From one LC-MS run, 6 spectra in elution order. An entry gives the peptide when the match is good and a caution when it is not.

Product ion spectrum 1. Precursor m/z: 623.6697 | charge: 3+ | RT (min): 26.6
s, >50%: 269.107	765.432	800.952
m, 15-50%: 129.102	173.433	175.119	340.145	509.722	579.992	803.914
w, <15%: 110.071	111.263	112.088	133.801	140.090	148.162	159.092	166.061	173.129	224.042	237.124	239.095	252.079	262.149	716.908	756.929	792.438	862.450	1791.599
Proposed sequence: MHAPGKGLSQSALPYRR (high, 90%)
PTMs: none
Chemical formula: C81H133N27O22S
Calculated monoisotopic mass: 1867.9839 Da
Cleavages seen: 5 of 16
Interpreted peaks: 110.071 = H immonium, 112.088 = R-NH3 immonium, 175.119 = y1, 269.107 = b2, 340.145 = b3, 579.992 = y16(3+), 716.908 = y13(2+), 765.432 = y14(2+), 792.438 = y15-NH3(2+), 800.952 = y15(2+)

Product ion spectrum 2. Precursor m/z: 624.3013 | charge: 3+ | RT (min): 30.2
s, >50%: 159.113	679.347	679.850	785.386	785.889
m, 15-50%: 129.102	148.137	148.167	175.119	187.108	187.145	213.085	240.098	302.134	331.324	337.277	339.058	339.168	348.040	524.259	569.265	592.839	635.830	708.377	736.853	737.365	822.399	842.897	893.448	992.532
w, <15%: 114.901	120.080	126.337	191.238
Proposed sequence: SVDPDSPAEASGLRAQDR (high, 90%)
PTMs: none
Chemical formula: C75H123N25O31
Calculated monoisotopic mass: 1869.8817 Da
Cleavages seen: 6 of 17
Interpreted peaks: 159.113 = a2, 175.119 = y1, 187.108 = b2, 302.134 = b3, 635.830 = y12(2+), 679.347 = y13(2+), 679.850 = y13(2+) 13C, 736.853 = y14(2+), 785.386 = y15(2+), 785.889 = y15(2+) 13C, 842.897 = y16(2+)

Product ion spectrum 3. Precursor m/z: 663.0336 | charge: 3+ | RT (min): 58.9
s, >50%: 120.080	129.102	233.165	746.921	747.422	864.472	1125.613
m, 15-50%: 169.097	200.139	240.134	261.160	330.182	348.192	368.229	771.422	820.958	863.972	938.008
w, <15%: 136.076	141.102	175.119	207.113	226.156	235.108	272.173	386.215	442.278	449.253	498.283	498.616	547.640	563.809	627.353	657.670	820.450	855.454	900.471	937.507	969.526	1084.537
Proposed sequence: LFSFPAAKPKEPTMVAPR (very high, 99%)
PTMs: none
Chemical formula: C93H147N23O23S
Calculated monoisotopic mass: 1986.0761 Da
Cleavages seen: 11 of 17
Interpreted peaks: 120.080 = F immonium, 141.102 = internal PA-CO, 169.097 = internal PA, 175.119 = y1, 200.139 = internal AK, 207.113 = internal FS-CO, 226.156 = internal KP, 233.165 = a2, 235.108 = internal FS, 240.134 = internal PAA, 261.160 = b2, 272.173 = y2, 330.182 = b3-H2O, 348.192 = b3, 368.229 = internal PAAK, 386.215 = y7(2+), 442.278 = y4, 627.353 = y11(2+), 746.921 = y14(2+), 747.422 = y14(2+) 13C, 771.422 = y7, 820.450 = y15(2+), 820.958 = y15(2+) 13C, 855.454 = y16-NH3(2+), 863.972 = y16(2+), 864.472 = y16(2+) 13C, 900.471 = y8, 937.507 = y17(2+), 938.008 = y17(2+) 13C, 1125.613 = y10

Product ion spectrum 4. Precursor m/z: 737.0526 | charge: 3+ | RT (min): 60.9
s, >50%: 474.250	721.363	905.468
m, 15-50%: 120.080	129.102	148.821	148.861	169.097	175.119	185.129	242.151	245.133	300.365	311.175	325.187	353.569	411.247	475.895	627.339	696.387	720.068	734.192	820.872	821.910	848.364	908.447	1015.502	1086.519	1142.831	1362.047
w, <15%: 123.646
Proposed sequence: LAGASPATVAAAAAAGSGPKDPMAR (high, 90%)
PTMs: none
Chemical formula: C93H157N29O31S
Calculated monoisotopic mass: 2208.1321 Da
Cleavages seen: 7 of 24
Interpreted peaks: 175.119 = y1, 185.129 = b2, 242.151 = b3, 474.250 = y4, 721.363 = y16(2+), 905.468 = y20(2+), 1015.502 = y10

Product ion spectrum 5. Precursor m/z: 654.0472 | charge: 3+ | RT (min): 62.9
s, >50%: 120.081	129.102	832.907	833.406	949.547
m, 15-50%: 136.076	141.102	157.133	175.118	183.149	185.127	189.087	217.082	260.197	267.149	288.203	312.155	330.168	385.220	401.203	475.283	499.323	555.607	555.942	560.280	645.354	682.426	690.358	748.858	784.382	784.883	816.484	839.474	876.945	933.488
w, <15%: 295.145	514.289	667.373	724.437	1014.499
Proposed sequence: DTLALLQKQPPQQPAAKI (high, 90%)
PTMs: none
Chemical formula: C88H150N24O26
Calculated monoisotopic mass: 1959.1153 Da
Cleavages seen: 8 of 17
Interpreted peaks: 189.087 = a2, 217.082 = b2, 260.197 = y2, 312.155 = b3-H2O, 330.168 = b3, 385.220 = internal QKQ, 401.203 = b4, 475.283 = y9(2+), 499.323 = y5, 514.289 = b5, 667.373 = b12(2+), 949.547 = y9

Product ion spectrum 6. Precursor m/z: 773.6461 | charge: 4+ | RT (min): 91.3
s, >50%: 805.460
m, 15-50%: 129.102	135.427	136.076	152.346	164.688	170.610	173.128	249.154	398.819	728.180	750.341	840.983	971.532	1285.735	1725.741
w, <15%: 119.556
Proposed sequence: YGKDATNVGDEGGFAPNILENKEGLELLK (low, 60%); or other (low, 40%)
Interpreted peaks: 129.102 = y1-H2O, 136.076 = Y immonium, 750.341 = b7, 805.460 = y14(2+), 840.983 = y15(2+), 971.532 = y18(2+), 1285.735 = y11

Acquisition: Organism(s): Homo sapiens. Sample details: strain: HepG2; material: cell lysate; extract: RNA pulldown, in-gel tryptic digest. Digest: trypsin. Instrument: Orbitrap Fusion (fragmentation by HCD).